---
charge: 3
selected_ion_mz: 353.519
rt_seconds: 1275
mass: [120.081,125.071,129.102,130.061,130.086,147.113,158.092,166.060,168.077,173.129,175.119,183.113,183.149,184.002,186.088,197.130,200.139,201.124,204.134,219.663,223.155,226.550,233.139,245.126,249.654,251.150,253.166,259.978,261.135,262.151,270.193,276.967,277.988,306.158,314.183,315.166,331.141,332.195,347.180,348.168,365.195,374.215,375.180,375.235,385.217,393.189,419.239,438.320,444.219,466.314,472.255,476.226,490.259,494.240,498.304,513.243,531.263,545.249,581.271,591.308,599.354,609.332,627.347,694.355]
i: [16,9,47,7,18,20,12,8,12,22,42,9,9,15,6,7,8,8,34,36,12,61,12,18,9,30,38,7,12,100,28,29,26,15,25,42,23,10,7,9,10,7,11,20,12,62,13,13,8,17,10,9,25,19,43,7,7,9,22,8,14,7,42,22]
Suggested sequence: NLHISTMSR [secure]
Mods: none | Calculated mass: 1057.5339 Da | Backbone bonds with an ion: 6 of 8 | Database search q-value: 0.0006 | Measured neutral mass: 1057.535 Da
Fragment annotation:
158.092	y1-NH3
175.119	y1
200.139	a2
245.126	y2-NH3
262.151	y2
347.180	b3-H2O
348.168	b3-NH3
365.195	b3
375.180	y3-H2O
393.189	y3
476.226	y4-H2O
494.240	y4
581.271	y5
694.355	y6

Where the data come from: Sample species: Fomitopsis pinicola. Digestion was done with trypsin. The measurements were made on Orbitrap Exploris 480.